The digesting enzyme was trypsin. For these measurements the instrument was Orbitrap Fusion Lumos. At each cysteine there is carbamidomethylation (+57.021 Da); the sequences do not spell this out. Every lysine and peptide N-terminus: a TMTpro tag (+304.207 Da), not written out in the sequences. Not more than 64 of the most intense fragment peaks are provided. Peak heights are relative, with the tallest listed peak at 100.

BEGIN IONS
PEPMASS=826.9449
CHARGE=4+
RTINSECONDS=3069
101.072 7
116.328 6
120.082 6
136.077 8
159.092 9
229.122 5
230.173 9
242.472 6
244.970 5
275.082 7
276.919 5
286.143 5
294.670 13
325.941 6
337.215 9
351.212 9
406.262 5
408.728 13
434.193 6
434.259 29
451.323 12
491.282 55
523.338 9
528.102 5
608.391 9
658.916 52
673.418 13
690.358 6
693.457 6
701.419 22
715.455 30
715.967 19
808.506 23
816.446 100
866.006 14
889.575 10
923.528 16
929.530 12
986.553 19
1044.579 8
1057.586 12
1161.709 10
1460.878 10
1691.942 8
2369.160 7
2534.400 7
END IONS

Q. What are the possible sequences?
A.
- EGPIDLGACNQDDWITAVRPVIEK (99%)

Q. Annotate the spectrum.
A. 451.323 [y1 +K] | 693.457 [y3 +IE] | 889.575 [y5 +PV] | 523.338 [y6^2 +R] | 608.391 [y8^2 +AV] | 658.916 [y9^2 +T] | 715.455 [y10^2 +I] | 808.506 [y11^2 +W] | 866.006 [y12^2 +D] | 923.528 [y13^2 +D] | 1044.579 [y15^2 +NQ] | 434.259 [b1 +E] | 491.282 [b2 +G] | 701.419 [b4 +PI] | 816.446 [b5 +D] | 929.530 [b6 +L] | 986.553 [b7 +G] | 1057.586 [b8 +A] | 406.262 [a1] | 229.122 [int. ID] | 275.082 [int. CN] | 286.143 [int. DLG] | 101.072 [imm. Q] | 159.092 [imm. W]

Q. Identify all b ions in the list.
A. b1, b2, b4, b5, b6, b7 and b8.

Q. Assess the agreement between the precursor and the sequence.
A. The computed m/z is 826.9427; the error is therefore +2.6 ppm.

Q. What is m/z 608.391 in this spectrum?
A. The m/z 608.391 peak is y8^2, meaning the last 8 residues (AVRPVIEK), charge 2+.

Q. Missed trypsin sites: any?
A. The peptide contains none.